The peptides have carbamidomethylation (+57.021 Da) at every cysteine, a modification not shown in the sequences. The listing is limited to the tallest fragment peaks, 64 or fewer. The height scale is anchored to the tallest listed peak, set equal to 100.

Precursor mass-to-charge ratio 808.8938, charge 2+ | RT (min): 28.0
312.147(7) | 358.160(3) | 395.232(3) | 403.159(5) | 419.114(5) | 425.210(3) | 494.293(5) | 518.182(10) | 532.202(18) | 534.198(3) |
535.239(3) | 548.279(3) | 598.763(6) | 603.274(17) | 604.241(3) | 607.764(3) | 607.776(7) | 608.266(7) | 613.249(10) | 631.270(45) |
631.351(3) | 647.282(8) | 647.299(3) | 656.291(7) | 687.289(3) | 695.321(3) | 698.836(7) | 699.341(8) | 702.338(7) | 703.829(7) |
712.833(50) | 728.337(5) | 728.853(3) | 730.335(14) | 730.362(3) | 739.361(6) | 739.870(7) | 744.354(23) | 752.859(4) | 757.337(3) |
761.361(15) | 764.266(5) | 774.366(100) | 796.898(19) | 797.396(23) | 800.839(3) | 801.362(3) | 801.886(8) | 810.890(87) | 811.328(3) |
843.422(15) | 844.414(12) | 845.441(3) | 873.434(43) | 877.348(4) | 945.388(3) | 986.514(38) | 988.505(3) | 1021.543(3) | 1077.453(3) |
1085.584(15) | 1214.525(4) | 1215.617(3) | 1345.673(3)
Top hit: ICEEVIVPESTNAR
Reliability: 90%
Modified residues: only the fixed ones
Molecular formula: C67H113N19O25S
Precursor error: -9.0 ppm
Share of listed intensity explained: 43%
Residues whose order the peaks leave open: I1-E3, P8-R14
Annotated peaks:
312.147(7) "none" | 358.160(3) "int EEV" | 395.232(3) "none" | 403.159(5) "b_3+" | 419.114(5) "none" | 425.210(3) "none" | 494.293(5) "none" | 518.182(10) "none" | 532.202(18) "b_4+" | 534.198(3) "none" |
535.239(3) "none" | 548.279(3) "none" | 598.763(6) "none" | 603.274(17) "a_5+" | 604.241(3) "none" | 607.764(3) "none" | 607.776(7) "none" | 608.266(7) "none" | 613.249(10) "none" | 631.270(45) "b_5+" |
631.351(3) "none" | 647.282(8) "none" | 647.299(3) "none" | 656.291(7) "none" | 687.289(3) "none" | 695.321(3) "none" | 698.836(7) "none" | 699.341(8) "none" | 702.338(7) "none" | 703.829(7) "none" |
712.833(50) "none" | 728.337(5) "none" | 728.853(3) "none" | 730.335(14) "none" | 730.362(3) "none" | 739.361(6) "none" | 739.870(7) "none" | 744.354(23) "b_6+" | 752.859(4) "none" | 757.337(3) "y_7-NH3+" |
761.361(15) "none" | 764.266(5) "none" | 774.366(100) "y_7+" | 796.898(19) "none" | 797.396(23) "none" | 800.839(3) "none" | 801.362(3) "none" | 801.886(8) "none" | 810.890(87) "none" | 811.328(3) "none" |
843.422(15) "b_7+" | 844.414(12) "none" | 845.441(3) "none" | 873.434(43) "y_8+" | 877.348(4) "none" | 945.388(3) "none" | 986.514(38) "y_9+" | 988.505(3) "none" | 1021.543(3) "none" | 1077.453(3) "none" |
1085.584(15) "y_10+" | 1214.525(4) "none" | 1215.617(3) "none" | 1345.673(3) "none"

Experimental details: Sample conditions: organism: Macaca fascicularis; material: sperm. Protease for the digest: trypsin. Spectrometer: timsTOF Pro.